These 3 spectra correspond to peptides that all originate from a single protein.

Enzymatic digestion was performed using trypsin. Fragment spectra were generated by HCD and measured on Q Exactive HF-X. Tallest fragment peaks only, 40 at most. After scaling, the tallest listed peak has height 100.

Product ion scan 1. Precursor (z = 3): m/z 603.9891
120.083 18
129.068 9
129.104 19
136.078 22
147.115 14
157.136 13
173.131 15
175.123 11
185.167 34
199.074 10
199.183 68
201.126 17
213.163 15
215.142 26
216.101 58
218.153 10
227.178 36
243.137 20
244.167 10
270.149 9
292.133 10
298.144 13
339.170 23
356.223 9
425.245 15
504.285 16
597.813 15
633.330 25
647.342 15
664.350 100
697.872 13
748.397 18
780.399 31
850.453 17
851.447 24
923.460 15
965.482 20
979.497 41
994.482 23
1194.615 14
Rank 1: TNVTTVGTIFDKADEAK
Confidence: 99%
Ions assigned:
120.083 18 imm. F
129.068 9 n/a
129.104 19 y1-H2O
136.078 22 n/a
147.115 14 y1
157.136 13 n/a
173.131 15 n/a
175.123 11 n/a
185.167 34 n/a
199.074 10 b2-NH3
199.183 68 n/a
201.126 17 y2-NH3
213.163 15 n/a
215.142 26 n/a
216.101 58 b2
218.153 10 y2
227.178 36 n/a
243.137 20 n/a
244.167 10 n/a
270.149 9 n/a
292.133 10 n/a
298.144 13 b3-NH3
339.170 23 n/a
356.223 9 n/a
425.245 15 n/a
504.285 16 n/a
597.813 15 y11 2+
633.330 25 n/a
647.342 15 y12 2+
664.350 100 n/a
697.872 13 y13 2+
748.397 18 y14 2+
780.399 31 n/a
850.453 17 n/a
851.447 24 n/a
923.460 15 y8
965.482 20 n/a
979.497 41 n/a
994.482 23 n/a
1194.615 14 y11
Probably mixed in: ELNAFESEIR [z=2] - y1 175.123, b2 243.137, y4 504.285, y5 633.330, y6 780.399, y8 965.482

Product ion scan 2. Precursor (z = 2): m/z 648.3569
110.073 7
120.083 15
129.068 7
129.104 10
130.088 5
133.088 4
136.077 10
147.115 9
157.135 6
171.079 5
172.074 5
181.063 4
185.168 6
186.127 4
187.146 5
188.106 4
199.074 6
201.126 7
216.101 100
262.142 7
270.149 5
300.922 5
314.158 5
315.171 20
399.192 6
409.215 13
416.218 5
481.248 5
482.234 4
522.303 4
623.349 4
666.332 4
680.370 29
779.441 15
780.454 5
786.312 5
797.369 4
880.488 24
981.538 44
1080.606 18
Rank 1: TNVTTVGTIFDK
Confidence: 99%
Ions assigned:
110.073 7 n/a
120.083 15 imm. F
129.068 7 n/a
129.104 10 y1-H2O
130.088 5 y1-NH3
133.088 4 n/a
136.077 10 n/a
147.115 9 y1
157.135 6 n/a
171.079 5 n/a
172.074 5 n/a
181.063 4 n/a
185.168 6 n/a
186.127 4 n/a
187.146 5 n/a
188.106 4 a2
199.074 6 b2-NH3
201.126 7 VT internal
216.101 100 b2
262.142 7 y2
270.149 5 n/a
300.922 5 n/a
314.158 5 n/a
315.171 20 b3
399.192 6 b4-NH3
409.215 13 y3
416.218 5 b4
481.248 5 n/a
482.234 4 n/a
522.303 4 y4
623.349 4 y5
666.332 4 n/a
680.370 29 y6
779.441 15 y7
780.454 5 n/a
786.312 5 n/a
797.369 4 n/a
880.488 24 y8
981.538 44 y9
1080.606 18 y10

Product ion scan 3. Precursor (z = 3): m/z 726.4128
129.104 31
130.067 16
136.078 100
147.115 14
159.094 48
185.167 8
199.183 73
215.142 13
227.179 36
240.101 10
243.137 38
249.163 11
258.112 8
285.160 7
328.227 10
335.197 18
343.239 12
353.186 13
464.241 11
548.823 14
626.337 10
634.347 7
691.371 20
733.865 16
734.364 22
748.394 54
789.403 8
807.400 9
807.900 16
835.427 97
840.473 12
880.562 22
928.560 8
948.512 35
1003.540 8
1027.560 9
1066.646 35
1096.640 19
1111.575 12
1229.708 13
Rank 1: IITLKPDVWYLSGGGLESTK
Confidence: 99%
Ions assigned:
129.104 31 y1-H2O
130.067 16 n/a
136.078 100 imm. Y
147.115 14 y1
159.094 48 n/a
185.167 8 n/a
199.183 73 a2
215.142 13 IT internal
227.179 36 b2
240.101 10 n/a
243.137 38 LE internal
249.163 11 n/a
258.112 8 n/a
285.160 7 GGGL internal
328.227 10 b3
335.197 18 y3
343.239 12 TLK internal
353.186 13 n/a
464.241 11 y4
548.823 14 n/a
626.337 10 n/a
634.347 7 y6
691.371 20 y7
733.865 16 n/a
734.364 22 n/a
748.394 54 y8
789.403 8 n/a
807.400 9 n/a
807.900 16 n/a
835.427 97 y9
840.473 12 n/a
880.562 22 b8
928.560 8 n/a
948.512 35 y10
1003.540 8 n/a
1027.560 9 n/a
1066.646 35 b9
1096.640 19 n/a
1111.575 12 y11
1229.708 13 b10

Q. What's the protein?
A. Iron ABC transporter substrate-binding protein (CKN69_11955, A0A7Z8CYP6, Carnobacterium divergens).

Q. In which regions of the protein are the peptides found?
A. TNVTTVGTIFDK (155-166), TNVTTVGTIFDKADEAK (155-171), IITLKPDVWYLSGGGLESTK (287-306).

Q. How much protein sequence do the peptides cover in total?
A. 12% coverage, from 37 of 317 residues.